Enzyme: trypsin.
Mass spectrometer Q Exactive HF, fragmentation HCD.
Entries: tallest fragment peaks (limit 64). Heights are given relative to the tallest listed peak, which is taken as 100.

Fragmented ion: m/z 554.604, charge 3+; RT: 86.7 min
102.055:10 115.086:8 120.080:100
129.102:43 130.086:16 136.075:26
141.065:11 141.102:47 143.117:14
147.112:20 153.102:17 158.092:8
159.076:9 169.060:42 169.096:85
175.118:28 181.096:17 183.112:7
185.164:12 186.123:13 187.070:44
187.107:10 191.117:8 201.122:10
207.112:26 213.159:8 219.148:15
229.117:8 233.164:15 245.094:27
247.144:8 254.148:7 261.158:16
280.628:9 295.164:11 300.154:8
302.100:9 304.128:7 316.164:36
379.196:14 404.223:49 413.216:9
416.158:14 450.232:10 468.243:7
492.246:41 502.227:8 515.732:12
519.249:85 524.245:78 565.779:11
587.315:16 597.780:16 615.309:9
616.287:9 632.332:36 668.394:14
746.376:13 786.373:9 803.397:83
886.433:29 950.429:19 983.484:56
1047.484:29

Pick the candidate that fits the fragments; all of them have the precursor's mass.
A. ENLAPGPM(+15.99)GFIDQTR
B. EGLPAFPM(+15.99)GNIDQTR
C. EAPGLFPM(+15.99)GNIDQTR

Best fit: B

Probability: 99%
Peak labels: {"120.080": "imm. F", "519.249": "y4", "169.096": "internal-PA", "803.397": "y7", "524.245": "y9²⁺", "983.484": "y9-CH4SO", "404.223": "y3", "141.102": "internal-PA-CO", "187.070": "b2", "169.060": "b2-H2O", "492.246": "y9-CH4SO²⁺", "632.332": "y5", "316.164": "internal-PAF", "886.433": "y8-CH4SO", "1047.484": "y9", "175.118": "y1", "245.094": "internal-PM(+15.99)", "950.429": "y8", "597.780": "y10²⁺", "587.315": "a6", "416.158": "internal-PM(+15.99)GN", "379.196": "b4-H2O", "746.376": "y6", "515.732": "y9-NH3²⁺", "565.779": "y10-CH4SO²⁺", "201.122": "internal-ID-CO", "102.055": "a1", "450.232": "b5-H2O", "159.076": "a2", "786.373": "y7-NH3", "615.309": "b6", "413.216": "internal-PAFP", "502.227": "y4-NH3", "300.154": "b3", "158.092": "y1-NH3", "229.117": "internal-ID", "468.243": "b5"}